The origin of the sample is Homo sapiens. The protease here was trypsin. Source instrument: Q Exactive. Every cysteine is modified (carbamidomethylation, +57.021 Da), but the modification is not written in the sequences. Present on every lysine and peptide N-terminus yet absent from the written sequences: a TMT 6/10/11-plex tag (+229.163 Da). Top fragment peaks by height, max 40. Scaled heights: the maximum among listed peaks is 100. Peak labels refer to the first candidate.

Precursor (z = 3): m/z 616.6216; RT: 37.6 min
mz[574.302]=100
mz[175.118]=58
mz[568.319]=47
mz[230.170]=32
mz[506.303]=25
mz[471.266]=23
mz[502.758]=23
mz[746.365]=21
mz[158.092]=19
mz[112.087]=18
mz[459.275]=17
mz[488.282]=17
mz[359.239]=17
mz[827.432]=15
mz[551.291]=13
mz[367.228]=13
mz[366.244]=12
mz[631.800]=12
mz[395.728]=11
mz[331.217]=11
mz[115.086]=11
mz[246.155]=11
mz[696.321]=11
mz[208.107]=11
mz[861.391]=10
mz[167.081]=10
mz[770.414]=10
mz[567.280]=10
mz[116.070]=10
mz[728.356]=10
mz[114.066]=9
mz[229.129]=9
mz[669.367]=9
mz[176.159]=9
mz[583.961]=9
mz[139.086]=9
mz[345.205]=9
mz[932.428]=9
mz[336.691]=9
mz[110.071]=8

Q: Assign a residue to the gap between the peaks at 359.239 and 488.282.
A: The gap is 129.043, which matches glutamate (E), residue mass 129.043.

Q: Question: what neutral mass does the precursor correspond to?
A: 1846.843 Da [(m/z − 1.00728) × 3].

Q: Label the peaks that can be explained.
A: 175.12 is y1+ +R, 246.16 is y2+ +A, 359.24 is y3+ +L, 488.28 is y4+ +E, 746.37 is y6+ +EE, 861.39 is y7+ +D, 932.43 is y8+ +A, 367.23 is b1+ +H, 158.09 is y1-NH3+, 229.13 is y2-NH3+, 728.36 is y6-H2O+, 506.30 is b2-NH3+, 345.21 is b4-H3PO4++, 502.76 is b7-H3PO4++, 567.28 is b8-H3PO4++, 631.80 is b9-H3PO4++, 696.32 is b10-H3PO4++, 583.96 is p-H3PO4+++, 110.07 is imm H, 112.09 is imm R-NH3, 230.17 is cleaved tag

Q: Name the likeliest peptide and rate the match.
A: HRPS(+79.97)EADEEELAR
Match confidence: 0.99
Other candidates: none close